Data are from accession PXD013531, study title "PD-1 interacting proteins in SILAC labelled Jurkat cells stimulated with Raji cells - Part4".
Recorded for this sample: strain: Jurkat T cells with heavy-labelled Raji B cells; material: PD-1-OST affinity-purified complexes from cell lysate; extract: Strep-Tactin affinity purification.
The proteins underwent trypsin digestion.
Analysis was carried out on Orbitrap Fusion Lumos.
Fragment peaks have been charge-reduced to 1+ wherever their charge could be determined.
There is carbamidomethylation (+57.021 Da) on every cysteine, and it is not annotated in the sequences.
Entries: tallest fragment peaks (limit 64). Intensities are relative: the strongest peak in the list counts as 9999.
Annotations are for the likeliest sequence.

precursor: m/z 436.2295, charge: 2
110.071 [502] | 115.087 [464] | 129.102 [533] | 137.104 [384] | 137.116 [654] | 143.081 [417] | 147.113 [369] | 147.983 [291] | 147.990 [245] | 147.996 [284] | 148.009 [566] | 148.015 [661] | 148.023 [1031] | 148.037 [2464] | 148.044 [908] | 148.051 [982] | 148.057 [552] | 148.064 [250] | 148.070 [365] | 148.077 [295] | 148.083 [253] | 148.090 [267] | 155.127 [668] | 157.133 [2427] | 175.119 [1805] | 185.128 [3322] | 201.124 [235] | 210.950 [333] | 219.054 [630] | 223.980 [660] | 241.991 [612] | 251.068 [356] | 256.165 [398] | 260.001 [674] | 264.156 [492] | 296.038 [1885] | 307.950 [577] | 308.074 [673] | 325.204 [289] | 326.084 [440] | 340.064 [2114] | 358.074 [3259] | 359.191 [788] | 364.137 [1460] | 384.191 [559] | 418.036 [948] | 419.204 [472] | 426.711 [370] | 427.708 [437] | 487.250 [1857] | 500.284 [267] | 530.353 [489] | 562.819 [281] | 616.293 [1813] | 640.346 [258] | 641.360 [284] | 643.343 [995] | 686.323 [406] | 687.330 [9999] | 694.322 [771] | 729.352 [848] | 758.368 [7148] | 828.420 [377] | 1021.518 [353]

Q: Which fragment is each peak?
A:
359.191 y3
487.250 y4
616.293 y5
758.368 y7
185.128 b2
256.165 b3
687.330 b7
157.133 a2
115.087 internal-AA-CO
143.081 internal-AA

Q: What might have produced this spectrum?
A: IAAEQSSR[+10.0083]
P(correct): 99%
Could also be: none found

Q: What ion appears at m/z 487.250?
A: The ion y4 accounts for m/z 487.250: the last 4 residues (QSSR), charge 1+.

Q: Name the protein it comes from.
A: Isoform 2 of Dolichyl-diphosphooligosaccharide--protein glycosyltransferase subunit 2 (RPN2, P04844-2), residues 597 to 604.

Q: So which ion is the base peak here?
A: The peak at m/z 687.330 comes from b7, that is, the first 7 residues (IAAEQSS), charge 1+.

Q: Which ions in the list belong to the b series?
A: b2, b3 and b7.